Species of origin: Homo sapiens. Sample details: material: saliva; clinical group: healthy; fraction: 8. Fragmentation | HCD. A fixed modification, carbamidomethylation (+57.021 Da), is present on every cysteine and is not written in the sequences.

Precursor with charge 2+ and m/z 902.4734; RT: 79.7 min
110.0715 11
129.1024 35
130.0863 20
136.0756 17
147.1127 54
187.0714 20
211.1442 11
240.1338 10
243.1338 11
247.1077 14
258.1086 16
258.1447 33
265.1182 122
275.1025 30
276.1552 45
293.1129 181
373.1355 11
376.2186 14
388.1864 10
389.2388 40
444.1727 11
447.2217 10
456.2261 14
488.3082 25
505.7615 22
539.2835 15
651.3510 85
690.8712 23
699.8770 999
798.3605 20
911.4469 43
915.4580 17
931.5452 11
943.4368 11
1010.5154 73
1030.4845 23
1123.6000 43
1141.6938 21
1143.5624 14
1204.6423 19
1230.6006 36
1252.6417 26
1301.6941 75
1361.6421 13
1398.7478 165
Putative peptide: EYIPPGSETQTIVIEK (confidence 0.99)
PTMs: none; Calculated monoisotopic mass: 1802.9302 Da; Precursor error: +1.1 ppm; Cleavages seen: 9 of 15; From protein: Protein POF1B (POF1B, Q8WVV4); Precursor neutral mass: 1802.932 Da
Annotated peaks:
ion	m/z
y13(2+)	699.8770
b2	293.1129
y13	1398.7478
a2	265.1182
y12(2+)	651.3510
y12	1301.6941
y1	147.1127
y2	276.1552
y3	389.2388
y1-18	129.1024
y2-18	258.1447
b2-18	275.1025
y4	488.3082
y13-18(2+)	690.8712
y1-17	130.0863
y11	1204.6423
immonium Y	136.0756
int. IE	243.1338
int. IP	211.1442
y8	931.5452
b3-18	388.1864
Looks chimeric with: GEADAMSLDGGYVYTAGK/2 at m/z 902.91, with b2 187.0714, b3 258.1086, b4 373.1355, y4 376.2186, b5 444.1727, y5 539.2835, y9 915.4580, y10 1030.4845, y11 1143.5624, y12 1230.6006, y13 1361.6421